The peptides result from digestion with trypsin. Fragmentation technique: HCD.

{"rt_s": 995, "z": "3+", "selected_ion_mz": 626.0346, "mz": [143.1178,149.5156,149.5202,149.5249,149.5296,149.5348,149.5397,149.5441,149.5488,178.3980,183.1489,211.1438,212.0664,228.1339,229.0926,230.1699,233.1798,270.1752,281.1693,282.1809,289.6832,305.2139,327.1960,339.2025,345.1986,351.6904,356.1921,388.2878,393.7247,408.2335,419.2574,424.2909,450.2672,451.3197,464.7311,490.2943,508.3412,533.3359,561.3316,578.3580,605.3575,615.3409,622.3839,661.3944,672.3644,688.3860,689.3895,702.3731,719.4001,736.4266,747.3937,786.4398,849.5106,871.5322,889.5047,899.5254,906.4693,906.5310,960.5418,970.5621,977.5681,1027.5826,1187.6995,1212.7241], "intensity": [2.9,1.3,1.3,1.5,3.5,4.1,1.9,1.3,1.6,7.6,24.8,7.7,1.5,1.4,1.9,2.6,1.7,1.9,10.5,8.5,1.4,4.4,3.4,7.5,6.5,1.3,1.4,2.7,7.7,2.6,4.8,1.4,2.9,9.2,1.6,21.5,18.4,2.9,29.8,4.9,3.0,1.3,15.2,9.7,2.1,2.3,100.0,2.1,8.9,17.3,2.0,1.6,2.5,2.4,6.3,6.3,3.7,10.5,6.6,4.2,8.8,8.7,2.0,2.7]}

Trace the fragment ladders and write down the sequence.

Neutral precursor mass: 1875.082 Da, from m/z 626.0346 at charge 3+.

Take water plus a proton (19.018) as the start and read the y series from the C-terminus:
y1 451.3197: +432.3019 = K(+304.21)
y2 508.3412: +57.0215 = G
y3 622.3839: +114.0427 = N
y4 736.4266: +114.0427 = N
y5 849.5106: +113.0840 = L/I
y6 906.5310: +57.0204 = G
y7 977.5681: +71.0371 = A
y9 1187.6995: +210.1314 = a gap that could be L/I + P
From the last y ion to the whole peptide (MH+): 688.39 = an unresolved gap

b series | from N-terminus | start H+ (1.007):
b1 419.2574: +418.2501 = N with the terminal +304.21
b2 490.2943: +71.0369 = A
b3 561.3316: +71.0373 = A
b4 689.3895: +128.0579 = Q
b5 786.4398: +97.0503 = P
b6 899.5254: +113.0856 = L/I
b7 970.5621: +71.0367 = A
b8 1027.5826: +57.0205 = G

We match the spectrum to [TMTpro]-NAAQPIAGLNNGK[TMTpro], calculated mass 1875.082 Da. Note that the steps do not separate L from I.

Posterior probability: 99%
Peak annotations: 183.1489 int PI-CO, 211.1438 int PI, 228.1339 int LN, 229.0926 int NN, 282.1809 int PIA, 305.2139 cleaved tag, 339.2025 int QPI, 356.1921 int AGLN, 419.2574 b1, 451.3197 y1, 490.2943 b2, 508.3412 y2, 533.3359 a3, 561.3316 b3, 605.3575 y3-NH3, 622.3839 y3, 661.3944 a4, 672.3644 b4-NH3, 689.3895 b4, 719.4001 y4-NH3, 736.4266 y4, 786.4398 b5, 849.5106 y5, 871.5322 a6, 889.5047 y6-NH3, 899.5254 b6, 906.5310 y6, 960.5418 y7-NH3, 970.5621 b7, 977.5681 y7, 1027.5826 b8, 1187.6995 y9